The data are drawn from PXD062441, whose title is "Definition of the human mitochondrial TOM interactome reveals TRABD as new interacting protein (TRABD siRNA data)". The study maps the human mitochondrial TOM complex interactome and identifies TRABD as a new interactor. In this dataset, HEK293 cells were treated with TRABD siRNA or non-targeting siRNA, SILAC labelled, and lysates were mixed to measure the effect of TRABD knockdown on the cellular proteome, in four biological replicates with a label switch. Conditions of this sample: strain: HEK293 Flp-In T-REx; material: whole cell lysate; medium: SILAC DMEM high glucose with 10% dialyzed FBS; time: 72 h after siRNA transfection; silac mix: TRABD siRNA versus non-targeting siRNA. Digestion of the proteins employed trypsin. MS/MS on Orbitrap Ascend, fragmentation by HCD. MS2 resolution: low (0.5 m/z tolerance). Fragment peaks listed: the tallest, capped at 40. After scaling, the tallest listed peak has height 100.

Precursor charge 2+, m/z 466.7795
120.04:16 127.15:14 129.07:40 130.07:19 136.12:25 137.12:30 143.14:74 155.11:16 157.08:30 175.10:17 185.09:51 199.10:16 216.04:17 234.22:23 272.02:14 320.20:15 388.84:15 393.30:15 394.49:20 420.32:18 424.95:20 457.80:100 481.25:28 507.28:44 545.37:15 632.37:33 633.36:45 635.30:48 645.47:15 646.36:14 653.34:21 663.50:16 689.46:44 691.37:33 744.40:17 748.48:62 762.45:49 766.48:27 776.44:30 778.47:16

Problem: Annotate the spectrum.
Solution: 185.09 y1, 653.34 y6, 766.48 y7, 481.25 b4, 691.37 b6, 748.48 b7, 457.80 precursor-H2O++

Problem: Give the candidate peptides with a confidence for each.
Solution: R[Label:13C(6)15N(4)]LNSPIGR[Label:13C(6)15N(4)] (prob. 99%)

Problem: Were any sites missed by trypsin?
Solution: None were missed.